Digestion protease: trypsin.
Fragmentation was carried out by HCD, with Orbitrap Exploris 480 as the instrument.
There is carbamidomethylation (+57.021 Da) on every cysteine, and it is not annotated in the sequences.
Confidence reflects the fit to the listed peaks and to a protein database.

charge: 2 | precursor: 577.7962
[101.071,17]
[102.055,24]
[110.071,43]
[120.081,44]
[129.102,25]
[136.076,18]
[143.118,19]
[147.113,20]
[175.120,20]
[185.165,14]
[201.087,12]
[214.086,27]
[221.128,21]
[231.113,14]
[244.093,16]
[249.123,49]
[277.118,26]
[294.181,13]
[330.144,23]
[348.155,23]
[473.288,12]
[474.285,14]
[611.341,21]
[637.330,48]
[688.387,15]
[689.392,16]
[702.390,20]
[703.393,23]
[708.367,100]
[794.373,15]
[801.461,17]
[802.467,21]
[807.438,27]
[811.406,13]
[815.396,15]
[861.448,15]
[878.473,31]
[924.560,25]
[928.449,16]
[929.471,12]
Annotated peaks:
  147.113 y(1)+
  294.181 y(2)+
  637.330 y(7)+
  708.367 y(8)+
  807.438 y(9)+
  878.473 y(10)+
  277.118 b(2)+
  348.155 b(3)+
  129.102 y(1)-H2O+
  861.448 y(10)-NH3+
  330.144 b(3)-H2O+
  102.055 a(1)+
  249.123 a(2)+
  120.081 imm F
Shortlist: {"EFAVAGGASAFK": 0.99}
PTMs: none
Formula: C53H79N13O16
Error: +0.9 ppm
Intensity explained: 50%
Order not fixed by the main ion series: E1-F2, G6-A10